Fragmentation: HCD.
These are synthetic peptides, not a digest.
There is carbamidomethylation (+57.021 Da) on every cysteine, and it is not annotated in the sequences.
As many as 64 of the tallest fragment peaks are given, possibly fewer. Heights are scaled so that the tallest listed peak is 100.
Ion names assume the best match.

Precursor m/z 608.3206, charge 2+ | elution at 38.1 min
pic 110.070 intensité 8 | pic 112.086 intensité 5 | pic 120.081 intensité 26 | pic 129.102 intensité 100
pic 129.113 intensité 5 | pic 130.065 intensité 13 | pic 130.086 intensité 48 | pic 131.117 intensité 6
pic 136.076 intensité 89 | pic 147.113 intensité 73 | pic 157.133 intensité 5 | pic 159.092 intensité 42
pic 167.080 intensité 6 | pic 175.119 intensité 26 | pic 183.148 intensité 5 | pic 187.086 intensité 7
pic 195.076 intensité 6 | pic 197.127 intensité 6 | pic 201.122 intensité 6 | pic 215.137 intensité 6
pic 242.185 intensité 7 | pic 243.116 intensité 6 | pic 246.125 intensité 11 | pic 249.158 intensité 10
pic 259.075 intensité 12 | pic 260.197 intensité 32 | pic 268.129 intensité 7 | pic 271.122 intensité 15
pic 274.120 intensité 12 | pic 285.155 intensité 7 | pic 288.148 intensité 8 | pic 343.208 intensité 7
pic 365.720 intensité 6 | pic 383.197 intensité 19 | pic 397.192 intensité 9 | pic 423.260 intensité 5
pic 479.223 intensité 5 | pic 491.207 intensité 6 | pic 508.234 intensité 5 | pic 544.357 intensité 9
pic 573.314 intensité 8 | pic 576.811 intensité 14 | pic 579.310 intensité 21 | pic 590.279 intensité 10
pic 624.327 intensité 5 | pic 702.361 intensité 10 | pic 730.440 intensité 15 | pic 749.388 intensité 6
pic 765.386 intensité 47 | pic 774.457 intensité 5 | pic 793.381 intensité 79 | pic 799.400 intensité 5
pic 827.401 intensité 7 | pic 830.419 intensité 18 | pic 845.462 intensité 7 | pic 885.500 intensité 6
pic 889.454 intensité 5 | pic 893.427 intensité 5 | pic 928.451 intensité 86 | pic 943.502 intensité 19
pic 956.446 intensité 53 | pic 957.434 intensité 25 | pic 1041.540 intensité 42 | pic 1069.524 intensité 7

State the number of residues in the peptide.
Residues: 9.

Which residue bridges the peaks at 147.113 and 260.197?
The separation is 113.084, consistent with leucine or isoleucine (L/I) at residue mass 113.084.

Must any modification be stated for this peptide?
None to report.

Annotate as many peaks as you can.
147.113 y1; 260.197 y2; 423.260 y3; 288.148 b2; 508.234 b4; 793.381 b6; 397.192 b6++; 956.446 b7; 1069.524 b8; 129.102 y1-H2O; 130.086 y1-NH3; 242.185 y2-H2O; 271.122 b2-NH3; 491.207 b4-NH3; 590.279 b5-NH3; 765.386 a6; 928.451 a7; 112.086 R-NH3 immonium; 129.113 R immonium; 136.076 Y immonium; 159.092 W immonium

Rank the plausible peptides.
{"MRYGVWYLK": 0.99}

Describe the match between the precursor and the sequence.
m/z calculated: 608.3208. Resulting error: -0.3 ppm.